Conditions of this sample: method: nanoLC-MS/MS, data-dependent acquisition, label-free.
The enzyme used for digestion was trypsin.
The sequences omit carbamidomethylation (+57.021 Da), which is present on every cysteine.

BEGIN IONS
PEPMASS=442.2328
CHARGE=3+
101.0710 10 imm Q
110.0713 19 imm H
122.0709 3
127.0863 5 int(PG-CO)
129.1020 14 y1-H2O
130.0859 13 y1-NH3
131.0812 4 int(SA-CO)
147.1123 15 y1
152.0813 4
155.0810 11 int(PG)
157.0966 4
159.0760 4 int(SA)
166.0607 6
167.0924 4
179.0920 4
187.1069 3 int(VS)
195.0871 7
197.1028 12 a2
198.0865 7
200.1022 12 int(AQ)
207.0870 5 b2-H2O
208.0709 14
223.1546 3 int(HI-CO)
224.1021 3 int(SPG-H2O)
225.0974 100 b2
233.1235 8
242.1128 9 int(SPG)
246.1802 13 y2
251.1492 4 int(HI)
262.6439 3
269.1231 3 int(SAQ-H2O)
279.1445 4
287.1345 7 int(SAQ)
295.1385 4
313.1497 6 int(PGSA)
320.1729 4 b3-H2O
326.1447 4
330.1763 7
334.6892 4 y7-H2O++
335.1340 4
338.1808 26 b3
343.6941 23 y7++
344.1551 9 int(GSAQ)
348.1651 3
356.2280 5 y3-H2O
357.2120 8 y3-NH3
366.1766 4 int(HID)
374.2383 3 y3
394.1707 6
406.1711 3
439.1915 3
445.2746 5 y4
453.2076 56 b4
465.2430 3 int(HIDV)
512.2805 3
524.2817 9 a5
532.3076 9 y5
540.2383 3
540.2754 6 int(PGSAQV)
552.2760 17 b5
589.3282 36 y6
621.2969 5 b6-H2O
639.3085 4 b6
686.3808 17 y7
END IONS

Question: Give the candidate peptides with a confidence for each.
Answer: SHIDVSPGSAQVK
Confidence: 0.99

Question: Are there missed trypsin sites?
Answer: Count: 0.